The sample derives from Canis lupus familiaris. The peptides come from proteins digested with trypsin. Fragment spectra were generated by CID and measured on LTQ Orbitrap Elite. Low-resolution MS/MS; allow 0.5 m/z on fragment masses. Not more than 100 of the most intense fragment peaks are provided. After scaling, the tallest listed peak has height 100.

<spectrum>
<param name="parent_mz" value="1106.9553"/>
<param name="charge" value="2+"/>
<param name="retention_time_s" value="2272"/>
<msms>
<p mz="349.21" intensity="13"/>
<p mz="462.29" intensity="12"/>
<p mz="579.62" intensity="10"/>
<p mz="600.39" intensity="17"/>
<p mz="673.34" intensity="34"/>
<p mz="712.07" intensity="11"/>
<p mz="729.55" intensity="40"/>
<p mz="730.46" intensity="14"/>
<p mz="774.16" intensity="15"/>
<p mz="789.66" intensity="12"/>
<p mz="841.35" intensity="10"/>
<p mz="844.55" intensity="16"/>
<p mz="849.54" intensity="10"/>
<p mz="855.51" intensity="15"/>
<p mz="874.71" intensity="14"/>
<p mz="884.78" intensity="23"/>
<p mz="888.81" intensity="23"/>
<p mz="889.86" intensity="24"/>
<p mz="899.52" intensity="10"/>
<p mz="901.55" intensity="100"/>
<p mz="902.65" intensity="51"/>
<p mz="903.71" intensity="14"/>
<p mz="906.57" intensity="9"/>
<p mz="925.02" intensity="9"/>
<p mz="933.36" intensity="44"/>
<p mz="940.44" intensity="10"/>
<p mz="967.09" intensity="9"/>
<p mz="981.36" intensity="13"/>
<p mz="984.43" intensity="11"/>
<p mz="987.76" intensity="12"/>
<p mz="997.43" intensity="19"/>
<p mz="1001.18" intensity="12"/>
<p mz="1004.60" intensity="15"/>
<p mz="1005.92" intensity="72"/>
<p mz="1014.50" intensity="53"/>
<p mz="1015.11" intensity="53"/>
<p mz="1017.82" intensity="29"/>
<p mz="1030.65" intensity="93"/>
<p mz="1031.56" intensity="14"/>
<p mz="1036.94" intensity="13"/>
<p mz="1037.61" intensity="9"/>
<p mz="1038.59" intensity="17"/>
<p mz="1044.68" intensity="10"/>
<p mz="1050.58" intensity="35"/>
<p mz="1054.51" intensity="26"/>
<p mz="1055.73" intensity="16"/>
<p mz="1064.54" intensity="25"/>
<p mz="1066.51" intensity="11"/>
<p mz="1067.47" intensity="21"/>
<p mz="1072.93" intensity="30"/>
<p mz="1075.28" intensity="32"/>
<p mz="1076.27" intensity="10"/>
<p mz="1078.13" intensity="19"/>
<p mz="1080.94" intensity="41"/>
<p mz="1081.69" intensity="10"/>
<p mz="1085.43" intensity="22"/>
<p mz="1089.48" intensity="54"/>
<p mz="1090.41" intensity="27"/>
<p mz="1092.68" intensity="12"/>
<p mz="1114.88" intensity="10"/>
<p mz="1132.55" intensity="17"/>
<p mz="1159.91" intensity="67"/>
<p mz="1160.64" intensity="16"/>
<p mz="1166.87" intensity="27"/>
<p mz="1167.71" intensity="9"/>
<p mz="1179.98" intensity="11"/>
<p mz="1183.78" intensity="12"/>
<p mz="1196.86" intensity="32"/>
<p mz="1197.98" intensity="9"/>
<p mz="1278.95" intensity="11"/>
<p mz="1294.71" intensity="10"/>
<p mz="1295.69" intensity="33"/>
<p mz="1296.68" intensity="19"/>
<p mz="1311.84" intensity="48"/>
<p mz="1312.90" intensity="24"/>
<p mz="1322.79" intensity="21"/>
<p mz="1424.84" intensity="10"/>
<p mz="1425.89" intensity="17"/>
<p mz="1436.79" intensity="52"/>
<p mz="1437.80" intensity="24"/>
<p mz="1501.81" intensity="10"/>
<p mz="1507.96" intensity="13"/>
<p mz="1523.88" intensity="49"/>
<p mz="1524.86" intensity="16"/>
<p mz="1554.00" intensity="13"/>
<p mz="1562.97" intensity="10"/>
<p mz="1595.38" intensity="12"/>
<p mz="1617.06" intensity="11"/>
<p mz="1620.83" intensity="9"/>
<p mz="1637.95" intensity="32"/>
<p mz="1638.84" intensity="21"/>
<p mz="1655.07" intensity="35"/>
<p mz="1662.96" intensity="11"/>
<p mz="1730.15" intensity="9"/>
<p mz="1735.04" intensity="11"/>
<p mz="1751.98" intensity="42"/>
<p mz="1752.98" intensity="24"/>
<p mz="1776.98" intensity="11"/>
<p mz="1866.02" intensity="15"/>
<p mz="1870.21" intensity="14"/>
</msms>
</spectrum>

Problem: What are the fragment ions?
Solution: b3 = 349.21, b4 = 462.29, y4 = 600.39, y5 = 729.55, y5 iso1 = 730.46, y6 = 844.55, b8-NH3 = 874.71, y7 = 901.55, y7 iso1 = 902.65, y15^2 = 933.36, y16^2 = 1014.50, y8 = 1030.65, y8 iso1 = 1031.56, b9-NH3 = 1037.61, b9 = 1054.51, y9 = 1159.91, b10 = 1183.78, b11-H2O = 1294.71, y10 = 1322.79, y11 = 1436.79, y11 iso1 = 1437.80, y12 = 1523.88, y12 iso1 = 1524.86, y13-NH3 = 1620.83, y13 = 1637.95, y13 iso1 = 1638.84, y14 = 1751.98, y14 iso1 = 1752.98, b15 = 1776.98

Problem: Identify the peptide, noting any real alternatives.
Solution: NAYLNNSNYEEGDEYFDR (99%)

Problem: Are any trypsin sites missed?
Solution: None present.

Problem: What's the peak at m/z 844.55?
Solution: At m/z 844.55 the ion is y6, which denotes the last 6 residues (DEYFDR), charge 1+.

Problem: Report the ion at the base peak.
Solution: m/z 901.55 is due to y7, that is, the last 7 residues (GDEYFDR), charge 1+.